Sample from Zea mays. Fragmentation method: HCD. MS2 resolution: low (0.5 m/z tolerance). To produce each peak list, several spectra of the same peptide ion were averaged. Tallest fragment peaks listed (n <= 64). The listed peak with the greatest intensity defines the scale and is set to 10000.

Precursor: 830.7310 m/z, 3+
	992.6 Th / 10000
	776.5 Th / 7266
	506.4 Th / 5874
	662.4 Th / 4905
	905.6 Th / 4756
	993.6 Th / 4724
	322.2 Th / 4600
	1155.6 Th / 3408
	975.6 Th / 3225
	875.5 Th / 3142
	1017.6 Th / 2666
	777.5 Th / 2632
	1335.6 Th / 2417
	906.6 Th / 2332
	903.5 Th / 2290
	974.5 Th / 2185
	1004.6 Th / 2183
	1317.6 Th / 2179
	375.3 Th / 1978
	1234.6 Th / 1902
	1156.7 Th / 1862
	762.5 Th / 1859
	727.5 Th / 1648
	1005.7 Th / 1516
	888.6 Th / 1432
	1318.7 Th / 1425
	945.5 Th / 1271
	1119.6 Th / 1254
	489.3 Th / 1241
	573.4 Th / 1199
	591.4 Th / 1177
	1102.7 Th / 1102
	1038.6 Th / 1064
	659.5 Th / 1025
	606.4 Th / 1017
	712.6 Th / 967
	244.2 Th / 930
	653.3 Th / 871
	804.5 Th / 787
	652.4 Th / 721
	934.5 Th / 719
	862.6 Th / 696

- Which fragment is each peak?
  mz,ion
322.2,y2 +FR
506.4,y4 +AL
662.4,y6 +GV
776.5,y7 +N
905.6,y8 +E
992.6,y9 +S
1155.6,y10 +Y
375.3,b3 +KFV
591.4,b5 +SE
762.5,b7 +NG
875.5,b8 +I
1004.6,b9 +E
1119.6,b10 +D
1234.6,b11 +D
1335.6,b12 +T
489.3,y4-NH3
888.6,y8-NH3
974.5,y9-H2O
975.6,y9-NH3
573.4,b5-H2O
1317.6,b12-H2O
659.5,b12-H2O^2
934.5,b17-H2O^2
777.5,y7+i
906.6,y8+i
993.6,y9+i
1005.7,b9+i
1156.7,y10+i
1318.7,b12-H2O+i

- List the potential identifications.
  1. KFVSENGIEDDTYSENGVALFR, 99%

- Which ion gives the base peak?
  The signal at m/z 992.6 is annotated y9: the last 9 residues (SENGVALFR), charge 1+.